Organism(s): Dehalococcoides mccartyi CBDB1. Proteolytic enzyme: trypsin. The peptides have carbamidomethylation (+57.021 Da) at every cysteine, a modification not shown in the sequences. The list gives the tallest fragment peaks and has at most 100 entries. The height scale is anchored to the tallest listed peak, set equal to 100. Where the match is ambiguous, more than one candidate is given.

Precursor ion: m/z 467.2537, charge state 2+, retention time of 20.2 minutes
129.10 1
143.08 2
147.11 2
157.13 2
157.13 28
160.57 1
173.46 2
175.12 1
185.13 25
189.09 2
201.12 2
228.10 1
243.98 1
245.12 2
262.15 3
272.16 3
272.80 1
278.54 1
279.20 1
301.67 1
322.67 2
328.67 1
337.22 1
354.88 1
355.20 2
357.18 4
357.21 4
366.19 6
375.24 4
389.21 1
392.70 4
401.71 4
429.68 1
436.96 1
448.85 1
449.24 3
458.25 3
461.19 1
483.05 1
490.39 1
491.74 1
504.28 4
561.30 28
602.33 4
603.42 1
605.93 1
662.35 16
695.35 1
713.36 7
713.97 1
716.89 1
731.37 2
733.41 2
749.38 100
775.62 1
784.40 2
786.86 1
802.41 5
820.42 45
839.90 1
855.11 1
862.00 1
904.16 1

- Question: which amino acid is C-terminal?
  Residue: arginine (R).

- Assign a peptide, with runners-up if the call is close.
  IASTGEISR [secure, 99%]

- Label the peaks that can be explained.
  157.13: a2
175.12: y1
185.13: b2
189.09: int(ST)
201.12: int(IS)
245.12: y2-NH3
262.15: y2
272.16: b3
322.67: y6-H2O++
355.20: b4-H2O
366.19: y7-H2O++
375.24: y3
401.71: y8-H2O++
458.25: p-H2O++
504.28: y4
561.30: y5
662.35: y6
731.37: y7-H2O
749.38: y7
802.41: y8-H2O
820.42: y8

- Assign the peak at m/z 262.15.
  The annotation at m/z 262.15 is y2, which stands for the last 2 residues (SR), charge 1+.

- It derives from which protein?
  DNA repair protein RecN (recN, A0A916KMM6), residues 444 to 452.